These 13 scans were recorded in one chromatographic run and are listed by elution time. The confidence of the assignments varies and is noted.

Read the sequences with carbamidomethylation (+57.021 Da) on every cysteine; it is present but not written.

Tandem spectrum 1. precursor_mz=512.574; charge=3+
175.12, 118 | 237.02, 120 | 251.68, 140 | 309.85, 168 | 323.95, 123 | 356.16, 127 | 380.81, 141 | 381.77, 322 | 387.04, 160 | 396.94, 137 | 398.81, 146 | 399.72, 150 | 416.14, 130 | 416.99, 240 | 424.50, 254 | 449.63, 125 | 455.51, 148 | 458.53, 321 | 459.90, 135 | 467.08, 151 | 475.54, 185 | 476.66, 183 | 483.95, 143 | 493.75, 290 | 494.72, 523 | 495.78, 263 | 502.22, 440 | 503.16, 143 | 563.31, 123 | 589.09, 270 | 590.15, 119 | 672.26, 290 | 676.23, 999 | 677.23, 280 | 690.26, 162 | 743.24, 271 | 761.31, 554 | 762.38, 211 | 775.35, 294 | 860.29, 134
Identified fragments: 502.22: y4, 251.68: y4^2, 676.23: y6, 775.35: y7, 467.08: y9^2, 690.26: b6, 761.31: b7, 860.29: b8, 672.26: b6-H2O, 589.09: y11^2 or y5, 503.16: y4 isotope, 677.23: y6 isotope, 762.38: b7 isotope
Top hit: KTEDESAVSSPEEK (prob. 0.90)
Intensity explained: 44%
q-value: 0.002
Stretches of unproven order: K1-E5, P11-K14

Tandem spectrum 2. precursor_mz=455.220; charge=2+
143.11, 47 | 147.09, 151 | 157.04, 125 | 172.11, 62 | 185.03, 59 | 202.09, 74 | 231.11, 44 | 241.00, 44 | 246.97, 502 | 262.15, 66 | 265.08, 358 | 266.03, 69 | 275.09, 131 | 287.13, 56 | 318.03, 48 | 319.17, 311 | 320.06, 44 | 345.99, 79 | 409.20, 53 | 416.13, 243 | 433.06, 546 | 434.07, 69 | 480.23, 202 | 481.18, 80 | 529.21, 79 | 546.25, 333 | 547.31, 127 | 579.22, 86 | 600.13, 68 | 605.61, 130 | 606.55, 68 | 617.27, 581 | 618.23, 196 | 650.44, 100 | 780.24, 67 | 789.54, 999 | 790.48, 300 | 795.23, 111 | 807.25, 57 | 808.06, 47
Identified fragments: 147.09: y1, 262.15: y2, 319.17: y3, 433.06: y4, 546.25: y5, 617.27: y6, 780.24: y7, 416.13: y4-NH3, 529.21: y5-NH3, 275.09: b2-H2O, 345.99: b3-H2O, 265.08: a2, 434.07: y4 isotope, 547.31: y5 isotope, 618.23: y6 isotope
Top hit: EYALNGDK (prob. 0.99)
Intensity explained: 49%
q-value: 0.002
Stretches of unproven order: none

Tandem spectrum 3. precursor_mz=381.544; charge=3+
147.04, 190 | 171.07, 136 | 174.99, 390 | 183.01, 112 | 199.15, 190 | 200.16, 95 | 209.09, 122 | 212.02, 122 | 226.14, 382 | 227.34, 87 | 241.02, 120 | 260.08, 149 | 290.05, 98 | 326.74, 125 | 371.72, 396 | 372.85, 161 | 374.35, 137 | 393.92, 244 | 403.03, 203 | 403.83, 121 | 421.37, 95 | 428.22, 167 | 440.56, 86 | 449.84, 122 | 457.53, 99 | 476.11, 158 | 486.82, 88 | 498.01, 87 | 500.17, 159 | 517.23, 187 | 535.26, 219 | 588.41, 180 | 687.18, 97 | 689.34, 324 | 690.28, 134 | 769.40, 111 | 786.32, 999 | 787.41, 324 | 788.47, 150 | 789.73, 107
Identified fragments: 174.99: y1, 290.05: y2, 403.03: y3, 517.23: y4, 588.41: y5, 689.34: y6, 786.32: y7, 393.92: y7^2, 500.17: y4-NH3, 690.28: y6 isotope, 787.41: y7 isotope
Top hit: IDKPTANIDR (prob. 0.98)
Intensity explained: 43%
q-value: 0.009
Stretches of unproven order: I1-K3

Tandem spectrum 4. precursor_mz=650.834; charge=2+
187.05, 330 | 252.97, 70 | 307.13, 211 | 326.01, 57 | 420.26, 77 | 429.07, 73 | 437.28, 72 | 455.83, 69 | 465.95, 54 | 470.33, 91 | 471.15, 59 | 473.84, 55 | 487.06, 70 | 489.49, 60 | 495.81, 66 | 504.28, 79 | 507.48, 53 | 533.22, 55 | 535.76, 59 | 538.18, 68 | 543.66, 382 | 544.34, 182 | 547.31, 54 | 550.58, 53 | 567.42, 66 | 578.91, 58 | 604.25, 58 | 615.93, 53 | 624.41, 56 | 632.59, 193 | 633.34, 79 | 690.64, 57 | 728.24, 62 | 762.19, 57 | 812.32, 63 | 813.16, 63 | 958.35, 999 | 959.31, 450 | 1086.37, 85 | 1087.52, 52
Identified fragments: 307.13: y2, 470.33: y3, 762.19: y5, 958.35: y7, 1086.37: y8, 543.66: y8^2, 187.05: a2, 959.31: y7 isotope, 1087.52: y8 isotope
Top hit: TLKPVEYYCK (prob. 0.95)
Intensity explained: 55%
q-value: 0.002
Stretches of unproven order: T1-L2, P4-V5, E6-Y7, C9-K10

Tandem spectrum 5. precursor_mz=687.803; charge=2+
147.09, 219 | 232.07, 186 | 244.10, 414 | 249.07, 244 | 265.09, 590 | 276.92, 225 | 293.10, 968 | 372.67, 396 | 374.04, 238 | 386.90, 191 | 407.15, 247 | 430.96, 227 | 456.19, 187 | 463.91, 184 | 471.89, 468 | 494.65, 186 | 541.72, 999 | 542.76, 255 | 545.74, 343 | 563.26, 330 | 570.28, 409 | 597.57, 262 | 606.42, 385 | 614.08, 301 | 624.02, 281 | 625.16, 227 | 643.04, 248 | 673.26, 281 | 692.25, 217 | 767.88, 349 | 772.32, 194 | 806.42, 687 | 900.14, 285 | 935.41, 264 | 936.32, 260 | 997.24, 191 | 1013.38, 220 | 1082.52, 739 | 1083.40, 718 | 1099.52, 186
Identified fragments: 147.09: y1, 563.26: y4, 692.25: y5, 806.42: y6, 935.41: y7, 1082.52: y8, 541.72: y8^2, 606.42: y9^2, 293.10: b2, 1099.52: b8, 265.09: a2
Top hit: YEFENEMREK (prob. 0.99)
Intensity explained: 40%
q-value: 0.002
Stretches of unproven order: M7-R8

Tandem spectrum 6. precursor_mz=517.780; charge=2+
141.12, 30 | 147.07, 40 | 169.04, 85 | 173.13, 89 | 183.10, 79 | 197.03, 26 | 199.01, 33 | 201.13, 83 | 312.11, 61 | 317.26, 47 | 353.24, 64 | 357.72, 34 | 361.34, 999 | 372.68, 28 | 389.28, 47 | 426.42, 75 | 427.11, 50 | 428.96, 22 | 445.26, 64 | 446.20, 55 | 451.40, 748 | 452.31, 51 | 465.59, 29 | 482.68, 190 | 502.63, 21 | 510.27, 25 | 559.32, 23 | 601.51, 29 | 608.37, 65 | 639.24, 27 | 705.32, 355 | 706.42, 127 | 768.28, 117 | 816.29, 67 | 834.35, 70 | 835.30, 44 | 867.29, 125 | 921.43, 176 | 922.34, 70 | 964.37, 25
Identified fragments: 147.07: y1, 317.26: y3, 445.26: y4, 608.37: y5, 705.32: y6, 353.24: y6^2, 834.35: y7, 921.43: y8, 201.13: b2, 427.11: b4, 183.10: b2-H2O, 312.11: b3-H2O, 173.13: a2, 706.42: y6 isotope, 835.30: y7 isotope, 922.34: y8 isotope
Top hit: LSEPYQGIK (prob. 0.99)
Intensity explained: 34%
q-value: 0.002
Stretches of unproven order: G7-I8

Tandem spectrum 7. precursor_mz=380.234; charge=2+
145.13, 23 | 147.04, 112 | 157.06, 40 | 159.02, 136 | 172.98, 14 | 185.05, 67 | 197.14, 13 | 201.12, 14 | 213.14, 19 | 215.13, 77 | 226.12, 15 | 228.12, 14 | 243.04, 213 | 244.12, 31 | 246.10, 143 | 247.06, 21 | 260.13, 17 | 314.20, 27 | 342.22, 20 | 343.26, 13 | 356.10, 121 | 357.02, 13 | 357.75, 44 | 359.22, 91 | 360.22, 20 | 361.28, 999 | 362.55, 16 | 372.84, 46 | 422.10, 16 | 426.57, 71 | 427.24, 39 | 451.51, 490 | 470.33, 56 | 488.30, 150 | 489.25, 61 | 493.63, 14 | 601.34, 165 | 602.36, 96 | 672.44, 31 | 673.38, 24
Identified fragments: 147.04: y1, 246.10: y2, 359.22: y3, 488.30: y4, 601.34: y5, 672.44: y6, 159.02: b2, 470.33: y4-H2O, 360.22: y3 isotope, 489.25: y4 isotope
Top hit: SAIELVK (prob. 0.98)
Intensity explained: 27%
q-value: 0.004
Stretches of unproven order: none

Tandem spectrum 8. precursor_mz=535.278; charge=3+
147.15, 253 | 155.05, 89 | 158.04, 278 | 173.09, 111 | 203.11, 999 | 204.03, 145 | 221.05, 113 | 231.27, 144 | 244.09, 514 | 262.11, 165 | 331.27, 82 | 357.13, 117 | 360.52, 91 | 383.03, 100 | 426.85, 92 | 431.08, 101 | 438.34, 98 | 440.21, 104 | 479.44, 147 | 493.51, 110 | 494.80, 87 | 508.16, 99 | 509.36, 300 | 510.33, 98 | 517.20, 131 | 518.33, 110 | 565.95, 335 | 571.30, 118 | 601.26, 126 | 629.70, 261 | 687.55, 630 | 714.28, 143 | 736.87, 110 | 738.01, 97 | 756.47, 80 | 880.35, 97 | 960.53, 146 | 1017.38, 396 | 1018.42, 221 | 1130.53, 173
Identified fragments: no ion series assigned
Top hit: unknown

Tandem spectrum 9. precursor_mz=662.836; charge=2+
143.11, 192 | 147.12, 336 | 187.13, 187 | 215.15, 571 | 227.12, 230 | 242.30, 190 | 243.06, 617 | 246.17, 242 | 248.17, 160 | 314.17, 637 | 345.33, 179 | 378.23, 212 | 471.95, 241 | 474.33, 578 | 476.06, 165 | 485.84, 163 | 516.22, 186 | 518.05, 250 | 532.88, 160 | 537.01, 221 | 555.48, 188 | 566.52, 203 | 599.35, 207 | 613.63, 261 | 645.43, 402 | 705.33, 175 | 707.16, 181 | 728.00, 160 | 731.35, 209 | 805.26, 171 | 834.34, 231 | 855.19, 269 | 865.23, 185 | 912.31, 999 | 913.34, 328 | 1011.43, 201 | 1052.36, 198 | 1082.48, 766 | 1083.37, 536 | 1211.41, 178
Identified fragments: 147.12: y1, 855.19: y7, 912.31: y8, 1011.43: y9, 1082.48: y10, 1211.41: y11, 243.06: b2, 314.17: b3, 532.88: y10-H2O^2, 215.15: a2, 913.34: y8 isotope, 1083.37: y10 isotope
Top hit: IEAVGTDSELYK (prob. 0.90)
Intensity explained: 48%
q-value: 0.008
Stretches of unproven order: T6-Y11

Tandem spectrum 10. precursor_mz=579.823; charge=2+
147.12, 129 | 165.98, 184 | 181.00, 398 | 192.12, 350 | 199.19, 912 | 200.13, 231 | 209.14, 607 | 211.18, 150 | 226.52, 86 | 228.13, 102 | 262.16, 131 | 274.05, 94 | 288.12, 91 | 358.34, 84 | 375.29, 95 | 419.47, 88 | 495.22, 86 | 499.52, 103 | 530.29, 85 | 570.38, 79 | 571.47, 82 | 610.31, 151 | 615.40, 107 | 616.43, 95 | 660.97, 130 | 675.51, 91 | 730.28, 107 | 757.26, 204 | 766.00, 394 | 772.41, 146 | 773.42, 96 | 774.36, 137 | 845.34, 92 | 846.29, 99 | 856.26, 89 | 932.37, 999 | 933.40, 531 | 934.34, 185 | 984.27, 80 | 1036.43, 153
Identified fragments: 288.12: y2, 615.40: y5, 730.28: y6, 845.34: y7, 932.37: y8, 984.27: b9, 209.14: b2-H2O, 199.19: a2, 570.38: precursor-H2O^2, 933.40: y8 isotope
Top hit: LISDDVVEIR (prob. 0.75)

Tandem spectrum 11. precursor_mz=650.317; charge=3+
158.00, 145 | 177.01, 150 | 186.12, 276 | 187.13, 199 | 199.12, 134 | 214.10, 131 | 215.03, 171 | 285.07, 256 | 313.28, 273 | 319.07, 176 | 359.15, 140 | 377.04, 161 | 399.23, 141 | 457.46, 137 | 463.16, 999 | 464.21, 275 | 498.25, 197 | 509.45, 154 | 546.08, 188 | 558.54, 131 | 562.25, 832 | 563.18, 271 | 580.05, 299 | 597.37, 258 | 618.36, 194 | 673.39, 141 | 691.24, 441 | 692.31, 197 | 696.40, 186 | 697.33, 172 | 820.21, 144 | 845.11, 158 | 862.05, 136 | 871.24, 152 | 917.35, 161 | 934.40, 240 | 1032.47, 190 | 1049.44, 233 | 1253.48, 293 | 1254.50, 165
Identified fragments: no ion series assigned
Top hit: not identified

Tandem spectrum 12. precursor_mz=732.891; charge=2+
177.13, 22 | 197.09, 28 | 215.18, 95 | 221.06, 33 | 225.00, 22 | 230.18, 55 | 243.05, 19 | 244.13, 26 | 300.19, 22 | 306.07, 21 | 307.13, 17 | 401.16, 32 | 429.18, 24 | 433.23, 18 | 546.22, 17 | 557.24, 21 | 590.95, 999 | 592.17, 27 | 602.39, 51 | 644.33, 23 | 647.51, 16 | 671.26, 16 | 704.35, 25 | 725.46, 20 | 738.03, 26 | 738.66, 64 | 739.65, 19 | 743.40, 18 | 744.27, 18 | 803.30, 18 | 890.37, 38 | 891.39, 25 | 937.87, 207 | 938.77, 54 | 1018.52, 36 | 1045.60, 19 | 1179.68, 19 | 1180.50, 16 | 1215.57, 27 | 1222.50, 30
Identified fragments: 244.13: y2, 644.33: y6, 890.37: y8, 1018.52: y9, 1222.50: y11, 300.19: b3, 725.46: y7-H2O, 225.00: b2-H2O, 429.18: b4-H2O, 557.24: b5-H2O, 704.35: b6-H2O, 215.18: a2, 891.39: y8 isotope
Top hit: EIGFQFVDAITKP (prob. 0.99)
Intensity explained: 18%
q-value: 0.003
Stretches of unproven order: E1-I2, F6-V7, D8-T11, K12-P13

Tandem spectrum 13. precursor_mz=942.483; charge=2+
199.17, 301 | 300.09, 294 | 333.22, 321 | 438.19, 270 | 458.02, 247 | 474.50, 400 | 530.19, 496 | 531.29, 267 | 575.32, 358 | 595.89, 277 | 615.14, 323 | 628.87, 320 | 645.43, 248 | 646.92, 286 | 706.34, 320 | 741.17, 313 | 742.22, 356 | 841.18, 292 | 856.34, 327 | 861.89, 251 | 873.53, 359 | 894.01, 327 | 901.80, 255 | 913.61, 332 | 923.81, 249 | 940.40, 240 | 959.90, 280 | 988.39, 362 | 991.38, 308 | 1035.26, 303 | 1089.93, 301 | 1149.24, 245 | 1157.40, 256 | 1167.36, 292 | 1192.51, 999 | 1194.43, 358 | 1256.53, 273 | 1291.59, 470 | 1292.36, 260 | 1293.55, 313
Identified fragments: no ion series assigned
Top hit: no reliable match

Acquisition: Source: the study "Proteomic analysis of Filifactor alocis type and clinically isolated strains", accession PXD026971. Organism: Filifactor alocis. Experimental condition: material: cells; medium: fastidious anaerobe agar; time: 3 days; extract: tryptic digest (PreOmics iST). Proteolysis: trypsin. Acquisition details: instrument Orbitrap Fusion, fragmentation HCD. Fragments were measured at unit resolution, so match them within 0.5 m/z.